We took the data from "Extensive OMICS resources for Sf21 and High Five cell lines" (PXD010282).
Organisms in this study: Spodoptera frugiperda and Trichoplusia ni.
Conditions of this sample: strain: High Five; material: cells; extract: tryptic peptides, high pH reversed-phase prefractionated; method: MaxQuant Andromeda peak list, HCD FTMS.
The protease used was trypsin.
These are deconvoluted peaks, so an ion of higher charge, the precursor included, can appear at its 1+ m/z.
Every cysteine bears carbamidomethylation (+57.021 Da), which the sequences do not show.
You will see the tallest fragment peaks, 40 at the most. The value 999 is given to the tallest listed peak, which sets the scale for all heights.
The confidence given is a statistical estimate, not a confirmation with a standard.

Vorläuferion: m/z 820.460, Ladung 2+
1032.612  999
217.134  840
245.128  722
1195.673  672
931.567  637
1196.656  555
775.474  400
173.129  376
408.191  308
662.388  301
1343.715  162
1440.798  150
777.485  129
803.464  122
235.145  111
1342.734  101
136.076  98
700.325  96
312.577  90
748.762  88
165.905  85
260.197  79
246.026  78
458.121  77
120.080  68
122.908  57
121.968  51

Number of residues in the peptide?
A total of 15 residues.

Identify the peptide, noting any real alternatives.
#1 SIPFYTGVLGMTLLK: very high, 99%

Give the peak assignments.
260.197 [y2], 662.388 [y6], 775.474 [y7], 931.567 [y9], 1032.612 [y10], 1195.673 [y11], 1342.734 [y12], 173.129 [a2], 217.134 [PF-CO internal], 245.128 [PF internal], 408.191 [PFY internal], 120.080 [immonium F], 136.076 [immonium Y]

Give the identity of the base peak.
It is y10 at m/z 1032.612: the last 10 residues (TGVLGMTLLK), charge 1+.

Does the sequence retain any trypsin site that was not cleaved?
None present.

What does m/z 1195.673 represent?
The signal at m/z 1195.673 corresponds to y11, namely the last 11 residues (YTGVLGMTLLK), charge 1+.

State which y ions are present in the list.
y2, y6, y7, y9, y10, y11 and y12.